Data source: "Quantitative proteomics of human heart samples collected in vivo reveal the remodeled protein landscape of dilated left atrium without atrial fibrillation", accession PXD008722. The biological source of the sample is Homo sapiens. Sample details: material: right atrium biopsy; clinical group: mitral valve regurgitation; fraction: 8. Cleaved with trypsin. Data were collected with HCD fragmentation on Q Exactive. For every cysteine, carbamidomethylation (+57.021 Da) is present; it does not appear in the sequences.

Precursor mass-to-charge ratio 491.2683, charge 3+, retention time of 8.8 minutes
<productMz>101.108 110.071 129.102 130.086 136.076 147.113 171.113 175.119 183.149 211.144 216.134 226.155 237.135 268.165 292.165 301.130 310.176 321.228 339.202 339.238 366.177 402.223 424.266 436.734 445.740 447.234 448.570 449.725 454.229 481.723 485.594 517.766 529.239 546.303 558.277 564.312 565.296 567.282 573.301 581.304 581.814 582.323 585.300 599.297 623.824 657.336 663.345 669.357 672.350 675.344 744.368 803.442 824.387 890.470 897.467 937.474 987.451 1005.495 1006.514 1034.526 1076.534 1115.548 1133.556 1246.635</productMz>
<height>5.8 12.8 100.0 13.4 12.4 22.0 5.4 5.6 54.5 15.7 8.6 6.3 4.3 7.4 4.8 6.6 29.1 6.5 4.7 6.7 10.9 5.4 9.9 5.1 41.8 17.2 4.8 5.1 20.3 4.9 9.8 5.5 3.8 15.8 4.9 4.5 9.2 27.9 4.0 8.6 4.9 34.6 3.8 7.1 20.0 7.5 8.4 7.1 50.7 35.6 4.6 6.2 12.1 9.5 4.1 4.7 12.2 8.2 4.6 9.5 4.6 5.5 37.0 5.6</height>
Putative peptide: KPIGADSKEVHYK (prob. 99%)
Elemental formula: C66H106N18O20 | Calculated monoisotopic mass: 1470.7831 Da | Mass error: -0.0 ppm | Bonds covered: 12 of 12 | From protein: Four and a half LIM domains protein 1 (FHL1, Q13642) | Position in protein: 45-57 | Measured neutral mass: 1470.783 Da
Ion assignments: 147.11 [y1], 310.18 [y2], 447.23 [y3], 546.30 [y4], 675.34 [y5], 803.44 [y6], 402.22 [y6++], 890.47 [y7], 445.74 [y7++], 1005.50 [y8], 1076.53 [y9], 1133.56 [y10], 567.28 [y10++], 1246.64 [y11], 623.82 [y11++], 672.35 [y12++], 448.57 [y12+++], 226.16 [b2], 339.24 [b3], 582.32 [b6], 669.36 [b7], 581.81 [b11++], 663.35 [b12++], 129.10 [y1-H2O], 130.09 [y1-NH3], 292.17 [y2-H2O], 657.34 [y5-H2O], 436.73 [y7-H2O++], 1115.55 [y10-H2O], 558.28 [y10-H2O++], 321.23 [b3-H2O], 564.31 [b6-H2O], 565.30 [b6-NH3], 573.30 [b11-NH3++], 101.11 [a1], 485.59 [parent-NH3+++], 171.11 [IG internal], 183.15 [PI-CO internal], 211.14 [PI internal], 216.13 [SK internal], 237.14 [VH internal], 268.17 [PIG internal], 301.13 [HY internal], 339.20 [PIGA internal], 366.18 [EVH internal], 454.23 [PIGAD internal], 529.24 [EVHY internal], 110.07 [H immonium], 136.08 [Y immonium]